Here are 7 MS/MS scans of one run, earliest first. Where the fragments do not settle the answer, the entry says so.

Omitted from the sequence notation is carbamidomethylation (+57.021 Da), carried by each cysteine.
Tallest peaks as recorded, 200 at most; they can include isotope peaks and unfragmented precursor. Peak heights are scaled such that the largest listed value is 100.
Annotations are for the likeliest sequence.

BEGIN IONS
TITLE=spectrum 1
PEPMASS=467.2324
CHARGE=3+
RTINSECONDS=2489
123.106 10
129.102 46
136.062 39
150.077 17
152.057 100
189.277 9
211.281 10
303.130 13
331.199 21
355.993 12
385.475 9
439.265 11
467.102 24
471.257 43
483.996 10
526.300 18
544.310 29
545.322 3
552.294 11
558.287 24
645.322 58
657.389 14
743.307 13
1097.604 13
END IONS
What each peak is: y7-H3PO4+ 645.32; y1-H2O+ 129.10; y5-H3PO4+ 471.26; b5+ 544.31; y6-H3PO4+ 558.29; y3+ 331.20; b5-H2O+ 526.30; b6+ 657.39; y7+ 743.31; internal QSS 303.13; b4-H2O+ 439.27
Rank 1: KIQSSLSSAS[Phospho]PSK
Probability: 0.85
Mods: phosphorylation on S10 | Precursor mass error: -0.1 ppm | Matched intensity: 52% | Backbone bonds with an ion: 3 of 12

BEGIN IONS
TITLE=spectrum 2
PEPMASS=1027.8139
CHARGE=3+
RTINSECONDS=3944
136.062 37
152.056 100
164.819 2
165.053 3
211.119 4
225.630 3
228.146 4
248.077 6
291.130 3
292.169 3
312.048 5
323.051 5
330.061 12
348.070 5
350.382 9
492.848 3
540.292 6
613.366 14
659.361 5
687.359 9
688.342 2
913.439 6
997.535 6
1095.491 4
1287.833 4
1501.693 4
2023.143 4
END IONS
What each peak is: y6+ 613.37; b6+ 687.36; b8+ 913.44; y10-H3PO4+ 997.54; b5+ 540.29; a6+ 659.36; y10+ 1095.49; b14+ 1501.69; b2-NH3+ 211.12; b2+ 228.15
Rank 1: ARPSQFPEQSSSAQQNGSVSDIS[Phospho]PVQAAK
Probability: 0.70
Other possibilities: ARPSQFPEQSSSAQQNGSVS[Phospho]DISPVQAAK (0.15)
Too few site-determining ions to place the modification firmly.

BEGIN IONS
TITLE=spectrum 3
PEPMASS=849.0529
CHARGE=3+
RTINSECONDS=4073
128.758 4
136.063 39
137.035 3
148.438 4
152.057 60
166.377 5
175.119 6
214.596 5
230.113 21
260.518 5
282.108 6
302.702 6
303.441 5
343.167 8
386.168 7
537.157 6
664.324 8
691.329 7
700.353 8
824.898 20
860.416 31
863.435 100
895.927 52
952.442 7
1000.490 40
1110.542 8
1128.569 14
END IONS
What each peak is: y8+ 863.44; y17++ 895.93; y9+ 1000.49; y16++ 860.42; b2+ 230.11; y15++ 824.90; y10+ 1128.57; y10-H2O+ 1110.54; y12++ 664.32; y13-NH3++ 691.33; b4-H3PO4+ 386.17; y1+ 175.12
Rank 1: TQS[Phospho]SASLAASYAAQQHPQAAASYR
Probability: 0.35
Other possibilities: TQSS[Phospho]ASLAASYAAQQHPQAAASYR (0.35); TQSSAS[Phospho]LAASYAAQQHPQAAASYR (0.20)
Too few site-determining ions to place the modification firmly.

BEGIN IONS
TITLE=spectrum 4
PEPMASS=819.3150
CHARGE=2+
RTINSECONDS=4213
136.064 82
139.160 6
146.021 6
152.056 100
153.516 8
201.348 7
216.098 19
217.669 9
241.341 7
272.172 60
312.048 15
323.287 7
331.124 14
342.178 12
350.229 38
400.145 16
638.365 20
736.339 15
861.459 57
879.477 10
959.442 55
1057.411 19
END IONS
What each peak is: y2+ 272.17; y9-H3PO4+ 959.44; y6-H3PO4+ 638.37; b2+ 216.10; y9+ 1057.41; b4-H2O+ 400.15; y6+ 736.34; b3+ 331.12
Rank 1: SQDSYPGS[Phospho]PSLS[Phospho]PR
Probability: 0.85
Other possibilities: SQDSYPGS[Phospho]PS[Phospho]LSPR (0.05)
Too few site-determining ions to place the modification firmly.
Mods: phosphorylation on S8 and phosphorylation on S12 | Precursor mass error: -1.0 ppm | Matched intensity: 37% | Backbone bonds with an ion: 5 of 13

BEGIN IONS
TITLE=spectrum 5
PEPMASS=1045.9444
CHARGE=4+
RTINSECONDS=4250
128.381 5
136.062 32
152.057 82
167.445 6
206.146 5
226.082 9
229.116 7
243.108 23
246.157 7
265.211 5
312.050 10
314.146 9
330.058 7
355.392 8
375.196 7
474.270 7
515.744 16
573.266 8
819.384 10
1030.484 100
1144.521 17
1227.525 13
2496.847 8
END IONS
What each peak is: y9+ 1030.48; b2+ 243.11; y10+ 1144.52; y9++ 515.74; y7+ 819.38; b3+ 314.15; b2-NH3+ 226.08; b6+ 573.27; y4+ 474.27; y3+ 375.20; y2+ 246.16
Rank 1: NQATSATSEKDNDDDQS[Phospho]DKGTYTIELENPNSEEVEAR
Probability: 0.20
Other possibilities: NQATSATS[Phospho]EKDNDDDQSDKGTYTIELENPNSEEVEAR (0.20); NQATSATSEKDNDDDQSDKGTYT[Phospho]IELENPNSEEVEAR (0.10); NQATSATSEKDNDDDQSDKGT[Phospho]YTIELENPNSEEVEAR (0.10)
Too few site-determining ions to place the modification firmly.

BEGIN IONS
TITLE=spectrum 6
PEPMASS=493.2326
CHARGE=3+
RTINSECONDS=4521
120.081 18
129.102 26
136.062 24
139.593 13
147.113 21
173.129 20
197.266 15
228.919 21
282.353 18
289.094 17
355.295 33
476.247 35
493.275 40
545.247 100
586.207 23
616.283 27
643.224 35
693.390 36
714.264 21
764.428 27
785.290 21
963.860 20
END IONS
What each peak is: b5-H3PO4+ 545.25; y6+ 693.39; y4-NH3+ 476.25; b5+ 643.22; b6-H3PO4+ 616.28; y7+ 764.43; y1-H2O+ 129.10; b4+ 586.21; y1+ 147.11; b6+ 714.26; b7+ 785.29; Imm-F 120.08
Rank 1: RFS[Phospho]DGAASIQAFK
Probability: 0.90
Mods: phosphorylation on S3 | Precursor mass error: -0.2 ppm | Matched intensity: 64% | Backbone bonds with an ion: 5 of 12

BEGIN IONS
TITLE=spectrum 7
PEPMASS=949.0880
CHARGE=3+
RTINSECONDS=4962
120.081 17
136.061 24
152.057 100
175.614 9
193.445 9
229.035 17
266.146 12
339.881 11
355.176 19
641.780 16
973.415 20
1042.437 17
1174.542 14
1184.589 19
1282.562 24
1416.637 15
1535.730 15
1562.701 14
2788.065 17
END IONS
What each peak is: y13+ 1282.56; b8+ 973.42; y13-H3PO4+ 1184.59; Imm-F 120.08; b9-H2O+ 1042.44; y13++ 641.78; b12+ 1416.64
Rank 1: RNDEITDESLENFPSSTVAGGSQS[Phospho]PK
Probability: 0.40
Other possibilities: RNDEITDESLENFPSSTVAGGS[Phospho]QSPK (0.10); RNDEITDESLENFPSS[Phospho]TVAGGSQSPK (0.05)
Too few site-determining ions to place the modification firmly.

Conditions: Organism(s): Homo sapiens. Sample conditions: strain: Nalm-6; material: leukaemia cells isolated from co-culture; health: acute lymphoblastic leukaemia; medium: RPMI 1640 with 10% FBS; extract: phosphopeptides (TiO2 enrichment). The sample was digested using trypsin. These spectra were measured on Q Exactive.